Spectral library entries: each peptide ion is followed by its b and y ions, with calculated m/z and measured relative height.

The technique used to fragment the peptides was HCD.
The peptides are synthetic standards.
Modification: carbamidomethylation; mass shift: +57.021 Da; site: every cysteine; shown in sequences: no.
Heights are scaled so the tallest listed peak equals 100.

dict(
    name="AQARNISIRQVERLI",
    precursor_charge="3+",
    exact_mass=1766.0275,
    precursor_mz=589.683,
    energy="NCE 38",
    MZ=[132.10,200.10,245.19,271.14,371.20,401.29,427.24,457.28,505.80,513.82,530.33,541.28,557.34,569.83,613.88,619.36,629.40,654.37,670.90,683.88,741.40,757.46,854.48],
    h=[29.8,62.3,6.3,8.4,9.0,28.6,10.9,9.0,49.5,13.5,29.7,29.9,43.1,23.9,25.9,32.5,39.9,30.7,59.9,100.0,59.1,54.1,16.9],
    label=["y1","b2","y2","b3","b7^2","y3","b4","y7^2","b9^2","y8^2","y4","b5","y9^2","b10^2","y10^2","b11^2","y5","b6","y11^2","b12^2","b7","y6","b8"]
)

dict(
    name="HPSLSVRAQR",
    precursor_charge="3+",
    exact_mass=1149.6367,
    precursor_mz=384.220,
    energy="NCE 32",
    MZ=[175.12,235.12,265.66,303.18,315.20,322.15,358.71,374.21,389.22,415.25,435.24,458.77,488.77,507.30,522.27,716.42,916.53],
    h=[19.3,14.1,0.5,1.6,1.1,0.7,1.9,5.2,0.8,6.6,0.7,26.3,1.2,100.0,1.1,1.0,1.1],
    label=["y1","b2","y4^2","y2","y5^2","b3","y6^2","y3","b7^2","y7^2","b4","y8^2","b9^2","y9^2","b5","y6","y8"]
)

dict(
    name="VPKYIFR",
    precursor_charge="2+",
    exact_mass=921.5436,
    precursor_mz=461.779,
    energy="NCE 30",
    MZ=[175.12,197.13,322.19,325.22,363.72,412.24,435.27,488.29,598.33,726.43,823.48],
    h=[18.9,6.3,4.3,1.7,16.2,100.0,10.8,1.8,60.1,36.9,18.5],
    label=["y1","b2","y2","b3","y5^2","y6^2","y3","b4","y4","y5","y6"]
)

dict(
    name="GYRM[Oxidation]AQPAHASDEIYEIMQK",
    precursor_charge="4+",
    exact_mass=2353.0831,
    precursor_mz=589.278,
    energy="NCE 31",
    MZ=[136.08,147.11,221.09,275.17,377.19,406.20,406.21,514.74,515.24,519.30,550.26,593.77,648.34,651.29,715.81,723.32,732.35,772.35,811.40,853.88,891.41],
    h=[66.3,14.5,1.3,7.8,1.4,26.5,26.5,8.8,2.1,24.5,13.9,3.2,24.8,30.0,100.0,10.0,2.2,26.7,30.4,2.3,7.8],
    label=["Y immonium","y1","b2","y2","b3","y6^2","y3","b9^2","b14^3","y4","b10^2","b11^2","y5","b12^2","b13^2","b6","y12^2","b14^2","y6","b15^2","b8"]
)

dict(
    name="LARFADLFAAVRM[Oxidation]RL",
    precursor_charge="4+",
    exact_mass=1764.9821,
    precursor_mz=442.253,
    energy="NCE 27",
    MZ=[132.10,185.13,244.65,278.17,280.17,327.19,337.68,341.23,345.71,364.88,381.23,394.23,416.74,435.24,467.76,488.30,490.28,527.96,545.64,546.82,551.64,559.34,604.33,639.85,674.36,713.39,787.45,934.51],
    h=[0.6,2.6,0.6,0.5,2.1,6.7,13.8,3.3,1.1,1.3,12.9,2.2,69.5,0.5,0.3,3.0,100.0,16.7,7.9,23.2,94.2,6.3,16.5,1.8,51.7,0.9,16.1,0.6],
    label=["y1","b2","b4^2","y7^3","b5^2","y8^3","b6^2","b3","y5^2","y9^3","y6^2","b7^2","y7^2","y3","b8^2","b4","y8^2","y13^3","b14^3","y9^2","y14^3","b5","y10^2","y11^2","b6","y12^2","b7","b8"]
)

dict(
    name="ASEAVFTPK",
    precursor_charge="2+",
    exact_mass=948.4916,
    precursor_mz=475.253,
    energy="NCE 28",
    MZ=[147.11,159.08,244.17,288.12,296.18,345.21,359.16,396.22,439.73,458.22,492.28,591.35,662.39,706.34,791.43,878.46],
    h=[14.7,39.8,97.5,28.1,4.9,39.3,17.9,1.0,5.4,4.2,46.3,49.4,100.0,1.1,57.7,22.8],
    label=["y1","b2","y2","b3","y5^2","y3","b4","y7^2","y8^2","b5","y4","y5","y6","b7","y7","y8"]
)